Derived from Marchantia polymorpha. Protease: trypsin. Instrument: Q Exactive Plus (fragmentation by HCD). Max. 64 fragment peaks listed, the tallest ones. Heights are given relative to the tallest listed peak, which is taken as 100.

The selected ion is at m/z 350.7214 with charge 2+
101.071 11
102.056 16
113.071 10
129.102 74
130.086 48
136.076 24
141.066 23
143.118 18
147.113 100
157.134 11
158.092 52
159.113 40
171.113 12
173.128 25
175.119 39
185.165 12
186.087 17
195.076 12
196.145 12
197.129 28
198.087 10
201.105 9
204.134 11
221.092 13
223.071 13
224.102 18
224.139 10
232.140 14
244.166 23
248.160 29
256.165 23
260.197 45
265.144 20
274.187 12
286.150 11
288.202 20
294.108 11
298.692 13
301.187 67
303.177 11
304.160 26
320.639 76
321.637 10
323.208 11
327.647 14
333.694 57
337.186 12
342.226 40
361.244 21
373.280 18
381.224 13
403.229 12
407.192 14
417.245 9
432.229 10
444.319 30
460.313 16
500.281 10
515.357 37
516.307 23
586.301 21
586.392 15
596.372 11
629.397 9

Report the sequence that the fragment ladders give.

For precursor m/z 350.7214 and charge 2+: neutral mass 699.428 Da.

y ions, from the C-terminus, starting at water plus a proton (19.018):
y1 147.113: +128.095 = K
y2 260.197: +113.084 = L/I
y3 373.280: +113.083 = L/I
y4 444.319: +71.039 = A
y5 515.357: +71.038 = A
y6 586.392: +71.035 = A
MH+ - last y ion: 114.04 = N

Matched to NAAALLK, 699.428 Da calc. The ladders do not distinguish L from I.

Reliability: almost certain
Identified fragments: y1-H2O+ 129.102; y1-NH3+ 130.086; y1+ 147.113; a2+ 158.092; b2+ 186.087; int AAL 256.165; y2+ 260.197; y3+ 373.280; y4+ 444.319; y5+ 515.357; y6+ 586.392